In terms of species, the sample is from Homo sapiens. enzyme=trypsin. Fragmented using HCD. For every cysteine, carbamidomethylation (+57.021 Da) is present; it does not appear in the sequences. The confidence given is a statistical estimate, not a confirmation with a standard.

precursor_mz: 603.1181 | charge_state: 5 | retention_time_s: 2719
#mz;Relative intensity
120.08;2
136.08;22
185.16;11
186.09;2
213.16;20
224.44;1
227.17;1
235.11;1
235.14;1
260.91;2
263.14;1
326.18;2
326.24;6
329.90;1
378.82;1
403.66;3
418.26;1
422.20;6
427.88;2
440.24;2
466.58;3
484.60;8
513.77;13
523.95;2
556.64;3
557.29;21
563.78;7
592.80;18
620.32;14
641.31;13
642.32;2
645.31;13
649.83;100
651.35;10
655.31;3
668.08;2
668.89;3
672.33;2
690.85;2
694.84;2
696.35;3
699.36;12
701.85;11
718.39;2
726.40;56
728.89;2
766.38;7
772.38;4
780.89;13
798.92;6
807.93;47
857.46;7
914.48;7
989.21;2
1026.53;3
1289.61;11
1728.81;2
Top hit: VIIPVKRGEENTDYVNASFIDGYRQK, probability 90%
PTMs: none | Elemental formula: C134H211N37O42 | Mass error: +1.0 ppm | Intensity explained: 79% | Source protein: Receptor-type tyrosine-protein phosphatase alpha (PTPRA, P18433) | Observed mass: 3010.554 Da
Peak assignments: {"y11^2+": 649.83, "b13^2+": 726.40, "b14^2+": 807.93, "imm(Y)": 136.08, "y9^2+": 557.29, "b2": 213.16, "y10^2+": 592.80, "y13^2+": 780.89, "y11-NH3^2+": 641.31, "y8^2+": 513.77, "y12^2+": 699.36, "a2": 185.16, "b13^3+": 484.60, "b16^2+": 914.48, "y6": 766.38, "b15^2+": 857.46, "b3": 326.24, "b14-H2O^2+": 798.92, "y13-NH3^2+": 772.38, "b12^2+": 668.89, "y8": 1026.53, "y12^3+": 466.58, "y7^2+": 440.24, "y12-NH3^2+": 690.85, "internal-NA": 186.09, "y5^2+": 326.18, "imm(F)": 120.08, "internal-SF": 235.11, "internal-YV-CO": 235.14, "internal-YV": 263.14, "internal-II": 227.17}